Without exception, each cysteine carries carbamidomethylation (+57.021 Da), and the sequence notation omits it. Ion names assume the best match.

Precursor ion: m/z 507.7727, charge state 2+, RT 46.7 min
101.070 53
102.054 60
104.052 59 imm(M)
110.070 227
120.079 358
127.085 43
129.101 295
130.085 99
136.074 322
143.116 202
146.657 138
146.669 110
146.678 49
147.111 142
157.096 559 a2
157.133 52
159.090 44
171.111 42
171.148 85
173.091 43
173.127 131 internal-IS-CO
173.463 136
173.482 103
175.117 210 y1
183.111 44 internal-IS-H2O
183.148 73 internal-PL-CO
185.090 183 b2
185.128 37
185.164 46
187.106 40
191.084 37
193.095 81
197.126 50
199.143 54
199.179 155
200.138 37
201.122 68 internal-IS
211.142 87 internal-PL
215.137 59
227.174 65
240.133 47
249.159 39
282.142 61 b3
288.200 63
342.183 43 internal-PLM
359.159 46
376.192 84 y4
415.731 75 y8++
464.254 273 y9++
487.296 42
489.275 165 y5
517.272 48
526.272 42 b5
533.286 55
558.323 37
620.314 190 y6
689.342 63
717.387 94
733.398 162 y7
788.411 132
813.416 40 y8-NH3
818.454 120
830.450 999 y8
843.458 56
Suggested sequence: SPPLMISGGR 99%
Elemental formula: C43H75N13O13S; Error: -1.9 ppm; Backbone bonds with an ion: 7 of 9; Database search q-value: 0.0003; From protein: Flotillin (ROHU_008817, A0A498M5I5); Taxon: Labeo rohita; Measured neutral mass: 1013.531 Da; Residues whose order the peaks leave open: S7-G9

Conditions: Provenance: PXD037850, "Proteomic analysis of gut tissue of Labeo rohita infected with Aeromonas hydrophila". Organism(s): Labeo rohita. Proteomic comparison of intestine tissue of Labeo rohita (rohu) infected with Aeromonas hydrophila versus PBS-injected controls, sampled 48 hours after challenge. Label-free discovery proteomics on four pooled samples per group, with targeted SRM validation. Proteolysis was carried out with trypsin. The measurements used Orbitrap Fusion as the mass spectrometer and HCD for fragmentation.